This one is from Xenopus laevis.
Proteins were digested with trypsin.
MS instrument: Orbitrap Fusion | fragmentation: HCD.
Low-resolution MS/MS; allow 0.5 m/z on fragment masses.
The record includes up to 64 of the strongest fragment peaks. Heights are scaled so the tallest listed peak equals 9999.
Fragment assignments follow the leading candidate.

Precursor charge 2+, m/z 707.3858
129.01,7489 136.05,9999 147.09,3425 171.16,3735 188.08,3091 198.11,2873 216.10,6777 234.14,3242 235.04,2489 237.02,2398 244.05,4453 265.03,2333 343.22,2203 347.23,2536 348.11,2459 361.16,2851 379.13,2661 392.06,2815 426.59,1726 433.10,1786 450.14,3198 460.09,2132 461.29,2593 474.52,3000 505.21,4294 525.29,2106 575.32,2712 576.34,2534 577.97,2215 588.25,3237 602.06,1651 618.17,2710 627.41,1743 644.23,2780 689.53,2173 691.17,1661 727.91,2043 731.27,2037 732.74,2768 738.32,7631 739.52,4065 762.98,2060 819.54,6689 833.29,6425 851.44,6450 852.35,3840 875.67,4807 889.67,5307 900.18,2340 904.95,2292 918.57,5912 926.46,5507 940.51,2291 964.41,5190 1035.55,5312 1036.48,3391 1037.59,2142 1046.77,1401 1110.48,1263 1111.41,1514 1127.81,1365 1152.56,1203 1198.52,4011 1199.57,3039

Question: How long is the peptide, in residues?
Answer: It contains 12 residues.

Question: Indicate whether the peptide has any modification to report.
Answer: No modification to report.

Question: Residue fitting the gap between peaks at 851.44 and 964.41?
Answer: The difference is 112.97, which corresponds to leucine or isoleucine (L/I), residue mass 113.08.

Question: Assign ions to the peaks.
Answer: y1-H2O = 129.01, imm Y = 136.05, y1 = 147.09, a2 = 188.08, b2-H2O = 198.11, b2 = 216.10, y2 = 234.14, y3 = 347.23, b3-H2O = 361.16, b3 = 379.13, b4-NH3 = 433.10, b4 = 450.14, y5 = 575.32, y6 = 738.32, y6 isotope = 739.52, y7 = 851.44, y7 isotope = 852.35, y8 = 964.41, y9 = 1035.55, y9 isotope = 1036.48, a10 = 1152.56, y10 = 1198.52, y10 isotope = 1199.57

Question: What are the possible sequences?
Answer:
- NTYAILYDIISK	99%

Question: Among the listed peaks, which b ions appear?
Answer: b2, b3 and b4.

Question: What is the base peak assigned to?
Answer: m/z 136.05, ion imm Y, the immonium ion of tyrosine.

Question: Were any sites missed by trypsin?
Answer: None.

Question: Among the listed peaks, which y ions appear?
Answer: y1, y2, y3, y5, y6, y7, y8, y9 and y10.